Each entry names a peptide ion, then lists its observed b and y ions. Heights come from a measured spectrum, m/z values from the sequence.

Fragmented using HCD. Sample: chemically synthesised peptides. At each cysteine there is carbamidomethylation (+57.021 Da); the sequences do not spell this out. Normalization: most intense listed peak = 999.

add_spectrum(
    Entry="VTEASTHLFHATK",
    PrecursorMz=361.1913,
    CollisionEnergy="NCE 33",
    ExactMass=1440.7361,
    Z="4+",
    mzs=np.array([147.113,201.123,228.632,248.160,319.198,427.238,448.230,456.257,477.761,521.277,556.796,603.325,621.317,716.409,853.468]),
    intensities=np.array([999,296,212,986,776,944,100,680,317,530,380,755,326,834,221]),
    ann=["y1","b2","y4(2+)","y2","y3","y7(2+)","y12(3+)","y4","y8(2+)","y9(2+)","y10(2+)","y5","y11(2+)","y6","y7"]
)

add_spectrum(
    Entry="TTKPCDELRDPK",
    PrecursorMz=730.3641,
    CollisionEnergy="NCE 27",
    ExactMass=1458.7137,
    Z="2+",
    mzs=np.array([147.113,203.103,244.166,331.198,565.269,608.785,628.378,629.316,657.311,679.840,703.308,757.420,1032.478,1101.536,1129.531,1216.563]),
    intensities=np.array([34,32,999,68,124,171,37,207,22,26,49,50,20,19,651,963]),
    ann=["y1","b2","y2","b3","y9(2+)","b10(2+)","y5","y10(2+)","b11(2+)","y11(2+)","b6","y6","y8","b9","y9","b10"]
)

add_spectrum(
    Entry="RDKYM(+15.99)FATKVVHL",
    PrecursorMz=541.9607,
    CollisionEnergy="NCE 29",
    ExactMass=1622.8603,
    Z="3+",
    mzs=np.array([132.102,269.161,348.724,355.668,368.229,400.230,429.202,464.721,467.298,563.294,579.292,595.393,628.826,678.361,696.440,710.329,746.890,767.477,914.546]),
    intensities=np.array([238,999,73,122,212,139,258,285,111,131,267,224,437,456,411,74,245,254,168]),
    ann=["y1","y2","y6(2+)","b5(2+)","y3","b3","b6(2+)","b7(2+)","y4","b4","b9(2+)","y5","b10(2+)","b11(2+)","y6","b5","b12(2+)","y7","y8"]
)

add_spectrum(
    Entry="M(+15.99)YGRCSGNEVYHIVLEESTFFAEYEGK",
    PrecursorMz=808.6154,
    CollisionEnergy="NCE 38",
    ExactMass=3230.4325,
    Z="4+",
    mzs=np.array([147.113,204.134,333.177,496.240,536.203,585.737,625.283,696.320,735.798,792.340,841.874,843.388,898.416,962.938,990.457,1027.459,1170.467,1333.530]),
    intensities=np.array([370,604,219,476,233,138,412,789,999,596,533,768,327,191,222,150,112,353]),
    ann=["y1","y2","y3","y4","b9(2+)","b10(2+)","y5","y6","b12(2+)","b13(2+)","b14(2+)","y7","b15(2+)","b16(2+)","y8","b17(2+)","b10","b11"]
)

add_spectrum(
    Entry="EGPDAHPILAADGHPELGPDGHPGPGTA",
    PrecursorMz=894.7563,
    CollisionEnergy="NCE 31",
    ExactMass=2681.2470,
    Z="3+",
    mzs=np.array([191.103,284.124,345.177,402.198,470.188,499.251,607.247,651.310,691.328,693.331,719.839,748.350,804.376,817.384,860.918,876.900,889.429,905.411,930.468,962.433,1001.505,1038.511,1075.517,1092.509,1169.546,1187.569,1204.559,1244.591,1301.612,1381.650]),
    intensities=np.array([36,40,255,70,41,999,444,224,137,135,36,45,141,40,43,42,138,96,48,213,104,300,109,69,61,85,37,116,619,80]),
    ann=["y2","b3","y4","y5","b5","y6","b6","y14(2+)","b14(2+)","y8","y15(2+)","y16(2+)","b16(2+)","b8","b17(2+)","y19(2+)","b18(2+)","y10","b9","y11","b10","y22(2+)","y12","b22(2+)","b24(2+)","b12","y13","b13","y14","b14"]
)